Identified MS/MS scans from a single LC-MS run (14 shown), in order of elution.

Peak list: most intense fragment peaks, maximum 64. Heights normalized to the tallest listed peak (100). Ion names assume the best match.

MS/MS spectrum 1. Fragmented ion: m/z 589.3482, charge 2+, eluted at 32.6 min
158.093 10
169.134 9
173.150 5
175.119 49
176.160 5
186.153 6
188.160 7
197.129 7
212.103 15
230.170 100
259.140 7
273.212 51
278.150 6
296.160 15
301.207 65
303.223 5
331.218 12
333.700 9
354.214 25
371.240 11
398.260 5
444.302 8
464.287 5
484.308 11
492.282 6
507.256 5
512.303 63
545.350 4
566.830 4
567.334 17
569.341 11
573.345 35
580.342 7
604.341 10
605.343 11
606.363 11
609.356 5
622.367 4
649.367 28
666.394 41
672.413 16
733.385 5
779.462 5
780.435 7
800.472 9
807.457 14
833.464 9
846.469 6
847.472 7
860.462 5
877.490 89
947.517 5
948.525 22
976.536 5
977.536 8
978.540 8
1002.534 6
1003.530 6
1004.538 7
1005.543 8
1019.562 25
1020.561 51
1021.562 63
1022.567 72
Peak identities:
- 175.119: y1 +R
- 371.240: y3 +PV
- 569.341: y5 +PT
- 666.394: y6 +P
- 333.700: y6^2+
- 780.435: y7 +N
- 877.490: y8 +P
- 301.207: b1 +(tmt)-A
- 398.260: b2 +P
- 512.303: b3 +N
- 609.356: b4 +P
- 807.457: b6 +PT
- 158.093: y1-NH3
- 354.214: y3-NH3
- 649.367: y6-NH3
- 860.462: y8-NH3
- 273.212: a1
- 484.308: a3
- 779.462: a6
- 580.342: precursor-H2O^2+
- 169.134: int PV-CO
- 197.129: int PV
- 212.103: int PN
- 278.150: int PPT-H2O
- 296.160: int PPT
- 492.282: int PPTPV
- 507.256: int PNPPT
- 230.170: whole tag
ID: (tmt)-APNPPTPVR (confidence 99%)
Monoisotopic mass: 1176.6818 Da

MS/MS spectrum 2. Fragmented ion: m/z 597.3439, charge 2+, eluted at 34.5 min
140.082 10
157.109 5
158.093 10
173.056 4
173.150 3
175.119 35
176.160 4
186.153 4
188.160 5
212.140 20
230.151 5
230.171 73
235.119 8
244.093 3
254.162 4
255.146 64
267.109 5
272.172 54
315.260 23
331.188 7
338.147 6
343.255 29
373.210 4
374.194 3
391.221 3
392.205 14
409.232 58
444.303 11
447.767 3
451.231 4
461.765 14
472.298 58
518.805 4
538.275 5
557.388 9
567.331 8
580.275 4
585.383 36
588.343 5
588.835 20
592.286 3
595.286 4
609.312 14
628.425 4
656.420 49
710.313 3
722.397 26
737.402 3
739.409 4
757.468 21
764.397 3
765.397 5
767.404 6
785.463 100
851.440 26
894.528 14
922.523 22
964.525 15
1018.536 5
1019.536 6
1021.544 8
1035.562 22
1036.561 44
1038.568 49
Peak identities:
- 175.119: y1 +R
- 272.172: y2 +P
- 409.232: y3 +H
- 538.275: y4 +E
- 609.312: y5 +A
- 722.397: y6 +I
- 851.440: y7 +E
- 343.255: b1 +(tmt)-L
- 472.298: b2 +E
- 585.383: b3 +I
- 656.420: b4 +A
- 785.463: b5 +E
- 922.523: b6 +H
- 461.765: b6^2+
- 157.109: y1-H2O
- 158.093: y1-NH3
- 254.162: y2-H2O
- 255.146: y2-NH3
- 391.221: y3-H2O
- 392.205: y3-NH3
- 592.286: y5-NH3
- 315.260: a1
- 444.303: a2
- 557.388: a3
- 628.425: a4
- 757.468: a5
- 894.528: a6
- 588.343: precursor-H2O^2+
- 588.835: precursor-NH3^2+
- 235.119: int HP
- 267.109: int EH
- 338.147: int AEH
- 451.231: int IAEH
- 230.171: whole tag
ID: (tmt)-LEIAEHPR (confidence 99%)
Monoisotopic mass: 1192.6767 Da

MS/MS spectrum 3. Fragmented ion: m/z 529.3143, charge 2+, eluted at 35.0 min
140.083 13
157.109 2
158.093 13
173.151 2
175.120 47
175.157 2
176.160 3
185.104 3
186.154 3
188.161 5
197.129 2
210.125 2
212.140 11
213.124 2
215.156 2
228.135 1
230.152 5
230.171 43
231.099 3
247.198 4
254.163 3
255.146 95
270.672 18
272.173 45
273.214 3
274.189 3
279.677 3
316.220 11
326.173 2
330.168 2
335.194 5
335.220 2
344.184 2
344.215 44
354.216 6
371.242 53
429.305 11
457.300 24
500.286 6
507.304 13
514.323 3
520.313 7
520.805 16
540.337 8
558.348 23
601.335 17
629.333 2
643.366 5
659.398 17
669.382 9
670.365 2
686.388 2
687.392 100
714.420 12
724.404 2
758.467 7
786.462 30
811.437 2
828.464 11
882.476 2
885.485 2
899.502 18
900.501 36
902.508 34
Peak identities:
- 175.120: y1 +R
- 272.173: y2 +P
- 371.242: y3 +V
- 500.286: y4 +E
- 601.335: y5 +T
- 714.420: y6 +I
- 344.215: b1 +(tmt)-N
- 457.300: b2 +I
- 558.348: b3 +T
- 687.392: b4 +E
- 786.462: b5 +V
- 157.109: y1-H2O
- 158.093: y1-NH3
- 254.163: y2-H2O
- 255.146: y2-NH3
- 354.216: y3-NH3
- 540.337: b3-H2O
- 669.382: b4-H2O
- 670.365: b4-NH3
- 316.220: a1
- 429.305: a2
- 659.398: a4
- 758.467: a5
- 520.313: precursor-H2O^2+
- 520.805: precursor-NH3^2+
- 197.129: int VP
- 231.099: int TE
- 326.173: int EVP
- 330.168: int TEV
- 344.184: int ITE
- 230.171: whole tag
ID: (tmt)-NITEVPR (confidence 99%)
Monoisotopic mass: 1056.6130 Da

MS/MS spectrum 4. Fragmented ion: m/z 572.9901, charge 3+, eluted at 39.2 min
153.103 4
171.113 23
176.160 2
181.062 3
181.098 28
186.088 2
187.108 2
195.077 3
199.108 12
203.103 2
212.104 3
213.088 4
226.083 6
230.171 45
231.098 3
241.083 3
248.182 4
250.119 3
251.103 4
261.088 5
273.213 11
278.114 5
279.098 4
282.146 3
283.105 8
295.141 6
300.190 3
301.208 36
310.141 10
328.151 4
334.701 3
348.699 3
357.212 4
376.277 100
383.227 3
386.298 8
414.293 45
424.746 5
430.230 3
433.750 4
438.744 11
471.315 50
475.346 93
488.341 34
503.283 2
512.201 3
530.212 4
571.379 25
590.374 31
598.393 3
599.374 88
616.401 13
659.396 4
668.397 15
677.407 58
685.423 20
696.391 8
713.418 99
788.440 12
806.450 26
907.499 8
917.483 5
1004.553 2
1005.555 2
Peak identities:
- 376.277: y1 +K(tmt)
- 475.346: y2 +V
- 590.374: y3 +D
- 677.407: y4 +S
- 806.450: y5 +E
- 907.499: y6 +T
- 1004.553: y7 +P
- 301.208: b1 +(tmt)-A
- 414.293: b2 +L
- 471.315: b3 +G
- 599.374: b4 +Q
- 713.418: b5 +N
- 659.396: y4-H2O
- 788.440: y5-H2O
- 696.391: b5-NH3
- 273.213: a1
- 386.298: a2
- 571.379: a4
- 685.423: a5
- 171.113: int LG
- 181.098: int PT-H2O
- 186.088: int GQ
- 199.108: int PT
- 203.103: int TE-CO
- 212.104: int NP
- 213.088: int TE-H2O
- 231.098: int TE
- 310.141: int PTE-H2O
- 328.151: int PTE
- 530.212: int PTESD
- 230.171: whole tag
- 1005.555: y7 iso1
ID: (tmt)-ALGQNPTESDVK(tmt) (confidence 99%)
Monoisotopic mass: 1715.9460 Da

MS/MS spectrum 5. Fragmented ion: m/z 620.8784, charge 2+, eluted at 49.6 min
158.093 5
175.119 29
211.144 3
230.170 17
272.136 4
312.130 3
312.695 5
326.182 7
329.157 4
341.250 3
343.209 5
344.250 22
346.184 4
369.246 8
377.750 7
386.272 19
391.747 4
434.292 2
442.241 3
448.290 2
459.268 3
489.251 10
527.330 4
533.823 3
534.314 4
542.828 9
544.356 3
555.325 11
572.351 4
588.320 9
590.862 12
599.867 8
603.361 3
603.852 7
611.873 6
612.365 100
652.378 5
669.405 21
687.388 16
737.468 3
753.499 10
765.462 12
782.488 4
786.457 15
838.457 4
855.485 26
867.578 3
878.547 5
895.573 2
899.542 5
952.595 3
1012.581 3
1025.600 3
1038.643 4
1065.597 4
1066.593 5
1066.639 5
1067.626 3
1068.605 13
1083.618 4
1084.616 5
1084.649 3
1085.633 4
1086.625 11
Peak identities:
- 175.119: y1 +R
- 346.184: y3 +GN
- 459.268: y4 +I
- 855.485: y7 +WPI
- 386.272: b1 +(tmt)-R
- 572.351: b2 +W
- 669.405: b3 +P
- 782.488: b4 +I
- 391.747: b4^2+
- 895.573: b5 +I
- 448.290: b5^2+
- 952.595: b6 +G
- 1066.639: b7 +N
- 533.823: b7^2+
- 158.093: y1-NH3
- 272.136: y2-NH3
- 329.157: y3-NH3
- 442.241: y4-NH3
- 838.457: y7-NH3
- 555.325: b2-NH3
- 652.378: b3-NH3
- 765.462: b4-NH3
- 878.547: b5-NH3
- 544.356: a2
- 867.578: a5
- 1038.643: a7
- 611.873: precursor-H2O^2+
- 612.365: precursor-NH3^2+
- 211.144: int PI
- 230.170: whole tag
ID: (tmt)-RWPIIGNR (confidence 99%)
Monoisotopic mass: 1239.7403 Da

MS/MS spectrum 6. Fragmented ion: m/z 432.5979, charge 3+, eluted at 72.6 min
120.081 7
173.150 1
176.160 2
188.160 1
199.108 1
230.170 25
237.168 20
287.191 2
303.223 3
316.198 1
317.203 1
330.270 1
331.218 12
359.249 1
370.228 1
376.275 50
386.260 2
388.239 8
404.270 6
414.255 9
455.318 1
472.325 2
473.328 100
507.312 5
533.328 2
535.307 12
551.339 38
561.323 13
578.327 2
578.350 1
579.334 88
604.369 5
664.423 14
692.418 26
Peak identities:
- 376.275: y1 +K(tmt)
- 473.328: y2 +P
- 237.168: y2^2+
- 604.369: y3 +M
- 331.218: b1 +(tmt)-T
- 579.334: b3 +TF
- 692.418: b4 +I
- 359.249: y1-NH3
- 455.318: y2-H2O
- 414.255: b2-H2O
- 561.323: b3-H2O
- 303.223: a1
- 404.270: a2
- 551.339: a3
- 664.423: a4
- 120.081: F immonium
- 230.170: whole tag
ID: (tmt)-TTFIMPK(tmt) (confidence 98%)
Monoisotopic mass: 1294.7725 Da

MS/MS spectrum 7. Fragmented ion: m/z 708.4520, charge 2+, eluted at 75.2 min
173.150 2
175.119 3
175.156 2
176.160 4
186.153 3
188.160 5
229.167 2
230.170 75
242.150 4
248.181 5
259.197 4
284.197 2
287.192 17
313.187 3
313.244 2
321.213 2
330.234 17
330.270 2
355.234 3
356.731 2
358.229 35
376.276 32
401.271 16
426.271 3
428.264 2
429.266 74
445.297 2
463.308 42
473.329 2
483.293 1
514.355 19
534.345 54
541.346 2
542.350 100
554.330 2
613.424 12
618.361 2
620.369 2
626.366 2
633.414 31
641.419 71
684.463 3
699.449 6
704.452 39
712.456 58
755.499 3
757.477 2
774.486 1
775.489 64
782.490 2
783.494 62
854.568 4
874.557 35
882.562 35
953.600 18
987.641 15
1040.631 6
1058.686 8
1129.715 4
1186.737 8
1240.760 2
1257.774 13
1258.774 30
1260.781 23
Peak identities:
- 376.276: y1 +K(tmt)
- 463.308: y2 +S
- 534.345: y3 +A
- 633.414: y4 +V
- 704.452: y5 +A
- 775.489: y6 +A
- 874.557: y7 +V
- 987.641: y8 +L
- 1058.686: y9 +A
- 1129.715: y10 +A
- 287.192: b1 +(tmt)-G
- 358.229: b2 +A
- 429.266: b3 +A
- 542.350: b4 +L
- 641.419: b5 +V
- 712.456: b6 +A
- 783.494: b7 +A
- 882.562: b8 +V
- 953.600: b9 +A
- 1040.631: b10 +S
- 445.297: y2-H2O
- 757.477: y6-H2O
- 259.197: a1
- 330.234: a2
- 401.271: a3
- 514.355: a4
- 613.424: a5
- 684.463: a6
- 755.499: a7
- 854.568: a8
- 699.449: precursor-H2O^2+
- 242.150: int VAA
- 284.197: int ALV
- 313.187: int AAVA
- 355.234: int AALV
- 230.170: whole tag
ID: (tmt)-GAALVAAVASK(tmt) (confidence 99%)
Monoisotopic mass: 1414.8913 Da

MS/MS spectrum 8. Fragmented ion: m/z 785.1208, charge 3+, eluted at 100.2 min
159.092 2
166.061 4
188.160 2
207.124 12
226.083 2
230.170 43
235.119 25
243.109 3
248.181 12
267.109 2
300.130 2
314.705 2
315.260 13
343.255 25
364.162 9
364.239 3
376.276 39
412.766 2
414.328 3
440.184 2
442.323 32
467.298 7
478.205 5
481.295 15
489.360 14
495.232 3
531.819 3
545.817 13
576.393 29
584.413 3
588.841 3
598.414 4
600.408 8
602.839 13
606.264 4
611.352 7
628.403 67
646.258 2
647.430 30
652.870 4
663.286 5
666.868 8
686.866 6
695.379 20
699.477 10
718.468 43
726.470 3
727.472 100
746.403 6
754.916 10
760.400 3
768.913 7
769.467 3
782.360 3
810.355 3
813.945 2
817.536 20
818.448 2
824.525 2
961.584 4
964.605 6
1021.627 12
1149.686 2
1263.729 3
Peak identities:
- 376.276: y1 +K(tmt)
- 489.360: y2 +I
- 576.393: y3 +S
- 647.430: y4 +A
- 718.468: y5 +A
- 817.536: y6 +V
- 964.605: y7 +F
- 1021.627: y8 +G
- 1149.686: y9 +Q
- 1263.729: y10 +N
- 813.945: y13^2+ +PHE
- 343.255: b1 +(tmt)-L
- 442.323: b2 +V
- 628.403: b3 +W
- 727.472: b4 +V
- 824.525: b5 +P
- 961.584: b6 +H
- 481.295: b6^2+
- 545.817: b7^2+ +E
- 602.839: b8^2+ +N
- 666.868: b9^2+ +Q
- 695.379: b10^2+ +G
- 768.913: b11^2+ +F
- 818.448: b12^2+ +V
- 686.866: b10-NH3^2+
- 760.400: b11-NH3^2+
- 315.260: a1
- 414.328: a2
- 600.408: a3
- 699.477: a4
- 207.124: int PH-CO
- 235.119: int PH
- 243.109: int NQ
- 267.109: int HE
- 300.130: int NQG
- 364.162: int PHE
- 478.205: int PHEN
- 606.264: int PHENQ
- 663.286: int PHENQG
- 159.092: W immonium
- 230.170: whole tag
ID: (tmt)-LVWVPHENQGFVAASIK(tmt) (confidence 99%)
Monoisotopic mass: 2352.3360 Da

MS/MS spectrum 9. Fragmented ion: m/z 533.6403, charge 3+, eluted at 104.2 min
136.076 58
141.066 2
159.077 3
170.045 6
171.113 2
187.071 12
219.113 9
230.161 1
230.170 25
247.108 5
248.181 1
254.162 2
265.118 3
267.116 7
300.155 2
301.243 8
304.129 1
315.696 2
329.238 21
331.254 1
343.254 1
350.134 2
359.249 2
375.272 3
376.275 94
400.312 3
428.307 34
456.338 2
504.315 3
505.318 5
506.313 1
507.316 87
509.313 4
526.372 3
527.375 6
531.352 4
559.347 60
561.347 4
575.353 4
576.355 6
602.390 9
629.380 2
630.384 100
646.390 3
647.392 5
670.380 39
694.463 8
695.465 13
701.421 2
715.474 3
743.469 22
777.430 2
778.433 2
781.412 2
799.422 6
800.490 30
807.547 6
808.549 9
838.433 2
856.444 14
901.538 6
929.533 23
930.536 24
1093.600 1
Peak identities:
- 376.275: y1 +K(tmt)
- 507.316: y2 +M
- 254.162: y2^2+
- 670.380: y3 +Y
- 799.422: y4 +E
- 856.444: y5 +G
- 329.238: b1 +(tmt)-V
- 428.307: b2 +V
- 559.347: b3 +M
- 630.384: b4 +A
- 743.469: b5 +L
- 800.490: b6 +G
- 929.533: b7 +E
- 359.249: y1-NH3
- 781.412: y4-H2O
- 838.433: y5-H2O
- 301.243: a1
- 400.312: a2
- 531.352: a3
- 602.390: a4
- 715.474: a5
- 901.538: a7
- 159.077: int GE-CO
- 171.113: int LG
- 187.071: int GE
- 300.155: int LGE
- 350.134: int GEY
- 136.076: Y immonium
- 230.170: whole tag
- 930.536: b7 iso1
ID: (tmt)-VVMALGEYMK(tmt) (confidence 99%)
Monoisotopic mass: 1597.8978 Da

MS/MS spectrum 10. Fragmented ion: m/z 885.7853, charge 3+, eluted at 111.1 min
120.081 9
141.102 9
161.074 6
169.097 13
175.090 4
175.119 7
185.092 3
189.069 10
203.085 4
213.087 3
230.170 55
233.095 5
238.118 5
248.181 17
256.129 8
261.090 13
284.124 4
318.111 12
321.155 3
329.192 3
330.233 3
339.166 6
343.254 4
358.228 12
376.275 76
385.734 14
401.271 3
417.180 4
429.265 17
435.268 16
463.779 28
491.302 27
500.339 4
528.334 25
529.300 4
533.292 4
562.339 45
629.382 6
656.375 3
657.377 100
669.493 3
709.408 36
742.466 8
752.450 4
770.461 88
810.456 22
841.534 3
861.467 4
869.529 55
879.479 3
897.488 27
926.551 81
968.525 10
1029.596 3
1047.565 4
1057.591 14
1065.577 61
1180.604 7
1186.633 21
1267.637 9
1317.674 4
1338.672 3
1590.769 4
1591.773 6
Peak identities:
- 376.275: y1 +K(tmt)
- 491.302: y2 +D
- 562.339: y3 +A
- 709.408: y4 +F
- 810.456: y5 +T
- 897.488: y6 +S
- 968.525: y7 +A
- 1065.577: y8 +P
- 533.292: y8^2+
- 1180.604: y9 +D
- 1267.637: y10 +S
- 1338.672: y11 +A
- 358.228: b1 +(tmt)-Q
- 429.265: b2 +A
- 528.334: b3 +V
- 657.377: b4 +E
- 770.461: b5 +I
- 869.529: b6 +V
- 926.551: b7 +G
- 1057.591: b8 +M
- 1186.633: b9 +E
- 1317.674: b10 +M
- 1590.769: b13 +ASD
- 879.479: y6-H2O
- 1047.565: y8-H2O
- 752.450: b5-H2O
- 330.233: a1
- 401.271: a2
- 500.339: a3
- 629.382: a4
- 742.466: a5
- 841.534: a6
- 1029.596: a8
- 141.102: int PA-CO
- 161.074: int GM-CO
- 169.097: int PA
- 175.090: int MA-CO
- 185.092: int DP-CO
- 189.069: int GM
- 203.085: int MA
- 213.087: int DP
- 233.095: int ME-CO
- 238.118: int PAS-H2O
- 256.129: int PAS
- 261.090: int ME
- 284.124: int DPA
- 318.111: int GME
- 417.180: int VGME
- 120.081: F immonium
- 230.170: whole tag
- 1591.773: b13 iso1
ID: (tmt)-QAVEIVGMEMASDPASTFADK(tmt) (confidence 99%)
Monoisotopic mass: 2654.3337 Da

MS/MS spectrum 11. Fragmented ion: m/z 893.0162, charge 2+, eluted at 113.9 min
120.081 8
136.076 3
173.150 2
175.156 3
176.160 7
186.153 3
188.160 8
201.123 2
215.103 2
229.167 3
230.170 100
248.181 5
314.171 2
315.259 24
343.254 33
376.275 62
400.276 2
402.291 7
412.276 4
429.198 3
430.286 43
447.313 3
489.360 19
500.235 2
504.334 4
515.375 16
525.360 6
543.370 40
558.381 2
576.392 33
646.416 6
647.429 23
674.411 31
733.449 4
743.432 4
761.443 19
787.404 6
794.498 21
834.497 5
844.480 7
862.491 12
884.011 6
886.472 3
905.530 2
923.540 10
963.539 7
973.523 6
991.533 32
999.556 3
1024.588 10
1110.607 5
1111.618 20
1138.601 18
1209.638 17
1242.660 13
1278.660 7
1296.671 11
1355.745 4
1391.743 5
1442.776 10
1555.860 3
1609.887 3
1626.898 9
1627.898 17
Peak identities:
- 376.275: y1 +K(tmt)
- 489.360: y2 +I
- 576.392: y3 +S
- 647.429: y4 +A
- 794.498: y5 +F
- 923.540: y6 +E
- 1024.588: y7 +T
- 1111.618: y8 +S
- 1242.660: y9 +M
- 1355.745: y10 +L
- 1442.776: y11 +S
- 343.254: b1 +(tmt)-L
- 430.286: b2 +S
- 543.370: b3 +L
- 674.411: b4 +M
- 761.443: b5 +S
- 862.491: b6 +T
- 991.533: b7 +E
- 1138.601: b8 +F
- 1209.638: b9 +A
- 1296.671: b10 +S
- 558.381: y3-H2O
- 905.530: y6-H2O
- 412.276: b2-H2O
- 525.360: b3-H2O
- 743.432: b5-H2O
- 844.480: b6-H2O
- 973.523: b7-H2O
- 1278.660: b10-H2O
- 1391.743: b11-H2O
- 315.259: a1
- 402.291: a2
- 515.375: a3
- 646.416: a4
- 733.449: a5
- 834.497: a6
- 963.539: a7
- 1110.607: a8
- 884.011: precursor-H2O^2+
- 201.123: int SL
- 120.081: F immonium
- 230.170: whole tag
ID: (tmt)-LSLMSTEFASIK(tmt) (confidence 99%)
Monoisotopic mass: 1784.0160 Da

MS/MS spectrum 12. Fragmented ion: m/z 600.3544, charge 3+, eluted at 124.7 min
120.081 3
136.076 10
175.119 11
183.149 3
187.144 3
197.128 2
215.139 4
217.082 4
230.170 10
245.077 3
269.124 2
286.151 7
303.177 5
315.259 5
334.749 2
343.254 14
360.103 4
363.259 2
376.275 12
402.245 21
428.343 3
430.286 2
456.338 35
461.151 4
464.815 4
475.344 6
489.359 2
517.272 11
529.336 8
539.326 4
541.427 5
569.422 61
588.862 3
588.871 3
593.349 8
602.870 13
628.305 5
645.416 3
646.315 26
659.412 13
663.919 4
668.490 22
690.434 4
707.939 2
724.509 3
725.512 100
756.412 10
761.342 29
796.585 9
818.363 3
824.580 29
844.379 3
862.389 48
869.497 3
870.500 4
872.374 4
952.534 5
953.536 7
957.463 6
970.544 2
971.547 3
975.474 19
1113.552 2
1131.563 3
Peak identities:
- 175.119: y1 +R
- 303.177: y2 +Q
- 402.245: y3 +V
- 517.272: y4 +D
- 646.315: y5 +E
- 761.342: y6 +D
- 862.389: y7 +T
- 975.474: y8 +L
- 1131.563: y10 +GV
- 343.254: b1 +(tmt)-L
- 456.338: b2 +L
- 569.422: b3 +L
- 668.490: b4 +V
- 725.512: b5 +G
- 824.580: b6 +V
- 286.151: y2-NH3
- 628.305: y5-H2O
- 844.379: y7-H2O
- 957.463: y8-H2O
- 1113.552: y10-H2O
- 315.259: a1
- 428.343: a2
- 541.427: a3
- 796.585: a6
- 187.144: int LT-CO
- 197.128: int LT-H2O
- 215.139: int LT
- 217.082: int TD
- 245.077: int DE
- 360.103: int DED
- 461.151: int TDED
- 230.170: whole tag
ID: (tmt)-LLLVGVLTDEDVQR (confidence 99%)
Monoisotopic mass: 1798.0403 Da

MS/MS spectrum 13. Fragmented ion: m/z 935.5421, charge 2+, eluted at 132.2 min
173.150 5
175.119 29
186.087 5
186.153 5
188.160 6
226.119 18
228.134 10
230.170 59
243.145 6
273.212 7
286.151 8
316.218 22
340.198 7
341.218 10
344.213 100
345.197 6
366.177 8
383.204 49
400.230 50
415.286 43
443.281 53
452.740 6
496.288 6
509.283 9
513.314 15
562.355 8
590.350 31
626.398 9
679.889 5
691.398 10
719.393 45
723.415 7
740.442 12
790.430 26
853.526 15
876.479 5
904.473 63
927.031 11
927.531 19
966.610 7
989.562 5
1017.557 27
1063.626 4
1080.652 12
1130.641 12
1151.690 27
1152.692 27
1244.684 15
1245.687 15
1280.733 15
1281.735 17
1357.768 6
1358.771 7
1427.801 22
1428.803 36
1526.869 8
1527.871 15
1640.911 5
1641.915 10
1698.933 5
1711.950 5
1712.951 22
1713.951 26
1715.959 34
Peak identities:
- 175.119: y1 +R
- 400.230: y3 +PQ
- 513.314: y4 +L
- 626.398: y5 +L
- 740.442: y6 +N
- 853.526: y7 +L
- 966.610: y8 +I
- 1080.652: y9 +N
- 1151.690: y10 +A
- 1280.733: y11 +E
- 1427.801: y12 +F
- 1526.869: y13 +V
- 344.213: b1 +(tmt)-N
- 443.281: b2 +V
- 590.350: b3 +F
- 719.393: b4 +E
- 790.430: b5 +A
- 904.473: b6 +N
- 1017.557: b7 +I
- 1130.641: b8 +L
- 1244.684: b9 +N
- 1357.768: b10 +L
- 286.151: y2-NH3
- 383.204: y3-NH3
- 496.288: y4-NH3
- 723.415: y6-NH3
- 1063.626: y9-NH3
- 316.218: a1
- 415.286: a2
- 562.355: a3
- 691.398: a4
- 876.479: a6
- 989.562: a7
- 927.031: precursor-NH3^2+
- 186.087: int AN
- 226.119: int PQ
- 228.134: int NI
- 341.218: int NIL
- 230.170: whole tag
- 927.531: precursor-NH3^2+ iso1
- 1152.692: y10 iso1
- 1245.687: b9 iso1
- 1281.735: y11 iso1
- 1358.771: b10 iso1
- 1428.803: y12 iso1
- 1527.871: y13 iso1
ID: (tmt)-NVFEANILNLLPQR (confidence 99%)
Monoisotopic mass: 1869.0675 Da

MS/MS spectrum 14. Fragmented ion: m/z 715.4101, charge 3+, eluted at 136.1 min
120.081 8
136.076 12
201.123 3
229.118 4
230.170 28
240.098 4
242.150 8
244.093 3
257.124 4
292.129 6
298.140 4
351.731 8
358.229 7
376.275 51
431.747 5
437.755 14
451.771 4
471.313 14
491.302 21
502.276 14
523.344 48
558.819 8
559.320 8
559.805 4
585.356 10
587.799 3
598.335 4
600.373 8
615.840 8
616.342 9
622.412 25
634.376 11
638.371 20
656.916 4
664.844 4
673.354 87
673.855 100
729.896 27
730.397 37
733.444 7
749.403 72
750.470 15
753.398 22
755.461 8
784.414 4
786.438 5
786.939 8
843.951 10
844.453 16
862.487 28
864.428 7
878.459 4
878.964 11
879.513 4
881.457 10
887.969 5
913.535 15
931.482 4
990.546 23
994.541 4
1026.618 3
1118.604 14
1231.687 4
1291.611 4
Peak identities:
- 376.275: y1 +K(tmt)
- 523.344: y2 +F
- 622.412: y3 +V
- 750.470: y4 +Q
- 913.535: y5 +Y
- 1026.618: y6 +L
- 358.229: b1 +(tmt)-Q
- 471.313: b2 +L
- 634.376: b3 +Y
- 749.403: b4 +D
- 862.487: b5 +L
- 990.546: b6 +Q
- 1118.604: b7 +Q
- 1231.687: b8 +L
- 733.444: y4-NH3
- 120.081: F immonium
- 136.076: Y immonium
- 230.170: whole tag
ID: (tmt)-QLYDLQQLYQVFK(tmt) (confidence 99%)
Monoisotopic mass: 2143.2083 Da

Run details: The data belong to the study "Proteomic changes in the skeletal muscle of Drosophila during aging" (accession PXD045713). The origin of the sample is Drosophila melanogaster. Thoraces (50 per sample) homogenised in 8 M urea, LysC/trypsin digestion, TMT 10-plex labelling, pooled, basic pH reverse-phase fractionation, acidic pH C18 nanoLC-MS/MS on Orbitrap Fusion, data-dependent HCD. Conditions of this sample: run type: fraction series; strain: w1118; material: thorax (skeletal muscle), male; mixed conditions: age 1 week and 8 weeks; fraction: 13. Digested with trypsin. Spectra were recorded on Orbitrap Fusion using HCD fragmentation.